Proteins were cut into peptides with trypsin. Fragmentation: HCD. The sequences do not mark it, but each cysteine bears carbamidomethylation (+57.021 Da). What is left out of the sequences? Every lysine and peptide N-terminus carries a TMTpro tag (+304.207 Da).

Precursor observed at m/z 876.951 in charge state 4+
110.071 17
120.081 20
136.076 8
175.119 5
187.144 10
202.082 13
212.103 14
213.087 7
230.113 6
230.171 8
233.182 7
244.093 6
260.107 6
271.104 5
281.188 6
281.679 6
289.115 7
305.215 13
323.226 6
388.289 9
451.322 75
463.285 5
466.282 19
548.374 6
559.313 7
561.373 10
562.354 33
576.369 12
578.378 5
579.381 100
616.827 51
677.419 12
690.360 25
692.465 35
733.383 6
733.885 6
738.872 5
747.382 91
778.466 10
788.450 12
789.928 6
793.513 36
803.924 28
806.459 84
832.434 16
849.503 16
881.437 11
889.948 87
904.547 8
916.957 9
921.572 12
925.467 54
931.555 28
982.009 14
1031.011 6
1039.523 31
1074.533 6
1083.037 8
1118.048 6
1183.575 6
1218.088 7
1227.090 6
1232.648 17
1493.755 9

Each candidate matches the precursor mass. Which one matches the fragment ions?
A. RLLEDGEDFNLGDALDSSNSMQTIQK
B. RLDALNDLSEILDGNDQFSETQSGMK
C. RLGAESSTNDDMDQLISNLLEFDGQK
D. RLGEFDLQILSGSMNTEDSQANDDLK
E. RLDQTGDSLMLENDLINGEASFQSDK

(A)
b and y ions matched in the spectrum: 22 for A, 1 for B, 2 for C, 1 for D and 2 for E.

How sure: 99%
Ions assigned:
451.322  y1
579.381  y2
692.465  y3
793.513  y4
921.572  y5
931.555  b5
466.282  b5^2
559.313  b7^2
1232.648  b8
616.827  b8^2
690.360  b9^2
1493.755  b10
747.382  b10^2
803.924  b11^2
832.434  b12^2
889.948  b13^2
925.467  b14^2
982.009  b15^2
1039.523  b16^2
1083.037  b17^2
1183.575  b19^2
1227.090  b20^2
561.373  y2-H2O
562.354  y2-NH3
281.679  y2-NH3^2
904.547  y5-NH3
738.872  b10-NH3^2
881.437  b13-NH3^2
916.957  b14-NH3^2
1031.011  b16-NH3^2
1074.533  b17-NH3^2
1118.048  b18-NH3^2
1218.088  b20-H2O^2
202.082  internal SN
212.103  internal QT-H2O
230.113  internal QT
244.093  internal GDA
260.107  internal MQ
271.104  internal SSN-H2O
289.115  internal SSN
120.081  immonium F
305.215  tag ion